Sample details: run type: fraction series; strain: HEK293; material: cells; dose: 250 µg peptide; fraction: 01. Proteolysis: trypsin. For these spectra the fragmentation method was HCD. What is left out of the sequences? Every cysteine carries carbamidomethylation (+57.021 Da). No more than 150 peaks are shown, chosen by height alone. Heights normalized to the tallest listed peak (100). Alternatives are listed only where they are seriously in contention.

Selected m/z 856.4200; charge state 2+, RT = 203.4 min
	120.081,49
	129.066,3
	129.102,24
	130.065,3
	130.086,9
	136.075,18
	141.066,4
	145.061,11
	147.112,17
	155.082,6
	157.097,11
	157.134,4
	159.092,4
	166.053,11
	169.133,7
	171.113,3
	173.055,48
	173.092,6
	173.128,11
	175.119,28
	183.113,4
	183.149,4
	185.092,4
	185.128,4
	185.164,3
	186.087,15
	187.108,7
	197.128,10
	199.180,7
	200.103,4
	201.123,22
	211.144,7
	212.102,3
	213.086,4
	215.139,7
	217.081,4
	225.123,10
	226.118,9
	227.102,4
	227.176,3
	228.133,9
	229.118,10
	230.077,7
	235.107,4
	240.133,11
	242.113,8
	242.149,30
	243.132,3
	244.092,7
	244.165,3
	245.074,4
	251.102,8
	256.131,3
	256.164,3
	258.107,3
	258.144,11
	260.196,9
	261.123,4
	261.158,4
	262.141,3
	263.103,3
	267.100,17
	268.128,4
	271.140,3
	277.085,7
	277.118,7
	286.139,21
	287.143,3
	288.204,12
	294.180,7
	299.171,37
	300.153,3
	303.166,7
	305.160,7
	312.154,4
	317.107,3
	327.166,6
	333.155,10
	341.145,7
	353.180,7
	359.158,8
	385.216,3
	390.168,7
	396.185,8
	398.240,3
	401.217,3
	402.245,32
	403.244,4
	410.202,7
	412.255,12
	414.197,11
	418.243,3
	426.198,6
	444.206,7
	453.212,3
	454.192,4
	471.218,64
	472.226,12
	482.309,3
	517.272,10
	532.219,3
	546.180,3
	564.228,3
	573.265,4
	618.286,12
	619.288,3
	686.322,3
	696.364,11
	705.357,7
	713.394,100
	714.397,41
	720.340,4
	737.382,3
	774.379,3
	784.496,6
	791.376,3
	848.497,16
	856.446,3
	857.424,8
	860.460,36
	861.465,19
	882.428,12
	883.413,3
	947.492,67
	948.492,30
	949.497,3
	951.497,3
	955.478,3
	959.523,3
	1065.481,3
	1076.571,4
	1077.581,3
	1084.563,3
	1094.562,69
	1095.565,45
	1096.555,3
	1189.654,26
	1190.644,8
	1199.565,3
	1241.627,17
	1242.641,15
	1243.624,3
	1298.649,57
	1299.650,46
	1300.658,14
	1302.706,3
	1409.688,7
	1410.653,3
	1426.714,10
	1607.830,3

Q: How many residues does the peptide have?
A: The peptide is 14 residues long.

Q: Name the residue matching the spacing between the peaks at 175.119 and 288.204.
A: The gap amounts to 113.085; the matching residue is leucine or isoleucine (L/I) at residue mass 113.084.

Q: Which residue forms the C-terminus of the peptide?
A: R, that is, arginine.

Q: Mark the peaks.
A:
mz,ion
120.081,immonium F
145.061,a1
169.133,internal-PV-CO
173.055,b1
175.119,y1
186.087,internal-QG
197.128,internal-PV
228.133,internal-NL
230.077,internal-DN
235.107,internal-FS
242.149,internal-IQ
258.144,a2
268.128,b2-H2O
286.139,b2
287.143,b2 M+1
288.204,y2
299.171,internal-IQG
312.154,internal-PVD
333.155,internal-QGF
385.216,y3-NH3
396.185,b3-H2O
402.245,y3
414.197,b3
426.198,internal-PVDN
453.212,b4-H2O
454.192,b4-NH3
471.218,b4
472.226,b4 M+1
517.272,y4
618.286,b5
619.288,b5 M+1
696.364,y6-NH3
713.394,y6
714.397,y6 M+1
860.460,y7
861.465,y7 M+1
947.492,y8
948.492,y8 M+1
949.497,y8 M+2
1094.562,y9
1095.565,y9 M+1
1241.627,y10
1242.641,y10 M+1
1298.649,y11
1299.650,y11 M+1
1300.658,y11 M+2
1409.688,y12-NH3
1426.714,y12

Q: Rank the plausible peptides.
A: [Carbamyl]-EIQGFFSFPVDNLR [secure, 99%]

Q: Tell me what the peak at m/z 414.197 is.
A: The ion b3 gives the peak at m/z 414.197; it corresponds to the first 3 residues (EIQ), charge 1+.

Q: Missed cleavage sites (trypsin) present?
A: Missed sites: 0.

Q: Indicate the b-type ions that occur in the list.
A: b1, b2, b3, b4 and b5.

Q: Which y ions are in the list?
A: y1, y2, y3, y4, y6, y7, y8, y9, y10, y11 and y12.